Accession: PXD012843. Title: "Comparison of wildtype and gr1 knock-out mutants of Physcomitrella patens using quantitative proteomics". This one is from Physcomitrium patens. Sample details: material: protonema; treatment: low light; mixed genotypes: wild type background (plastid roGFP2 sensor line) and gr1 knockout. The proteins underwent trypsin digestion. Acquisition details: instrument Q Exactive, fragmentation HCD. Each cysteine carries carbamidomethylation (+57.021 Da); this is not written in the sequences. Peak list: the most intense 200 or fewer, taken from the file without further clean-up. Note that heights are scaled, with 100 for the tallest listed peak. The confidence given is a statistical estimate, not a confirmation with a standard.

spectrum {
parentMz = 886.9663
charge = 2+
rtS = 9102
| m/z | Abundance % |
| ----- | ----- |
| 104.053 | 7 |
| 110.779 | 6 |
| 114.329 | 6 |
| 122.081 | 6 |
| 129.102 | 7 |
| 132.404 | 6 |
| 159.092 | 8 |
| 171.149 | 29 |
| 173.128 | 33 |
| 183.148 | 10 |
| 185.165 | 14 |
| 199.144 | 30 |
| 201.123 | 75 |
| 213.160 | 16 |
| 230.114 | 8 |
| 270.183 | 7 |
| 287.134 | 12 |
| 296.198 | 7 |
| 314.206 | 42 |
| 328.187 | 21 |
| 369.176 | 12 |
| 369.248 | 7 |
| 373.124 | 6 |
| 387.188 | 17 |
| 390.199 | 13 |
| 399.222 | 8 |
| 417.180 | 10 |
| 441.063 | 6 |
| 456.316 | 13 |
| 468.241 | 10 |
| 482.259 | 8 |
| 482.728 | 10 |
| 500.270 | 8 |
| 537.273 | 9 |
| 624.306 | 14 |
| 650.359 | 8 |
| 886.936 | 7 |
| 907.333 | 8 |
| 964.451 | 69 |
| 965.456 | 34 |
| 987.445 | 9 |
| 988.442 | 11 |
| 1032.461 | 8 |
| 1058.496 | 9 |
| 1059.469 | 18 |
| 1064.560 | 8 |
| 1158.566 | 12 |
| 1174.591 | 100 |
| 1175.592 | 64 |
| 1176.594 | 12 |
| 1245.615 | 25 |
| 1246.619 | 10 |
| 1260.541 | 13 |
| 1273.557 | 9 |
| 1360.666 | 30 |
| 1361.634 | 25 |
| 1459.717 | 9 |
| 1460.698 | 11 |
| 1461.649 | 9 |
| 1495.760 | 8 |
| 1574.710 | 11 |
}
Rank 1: TVIVDAPLPGADAFSSGR (confidence 90%)
PTMs: none
Precursor mass error: +4.3 ppm
Share of listed intensity explained: 57%
Bond coverage: 7 of 17
Observed mass: 1771.918 Da
Labelled peaks: 1174.591 y12, 201.123 b2, 964.451 y10, 1175.592 y12 isotope, 314.206 b3, 965.456 y10 isotope, 173.128 a2, 1360.666 y14, 1245.615 y13, 328.187 int(IVD), 213.160 int(VI), 624.306 y6, 185.165 int(VI-CO), 1176.594 y12 2nd isotope, 482.728 y10^2, 1246.619 y13 isotope, 1459.717 y15, 399.222 int(IVDA), 296.198 b3-H2O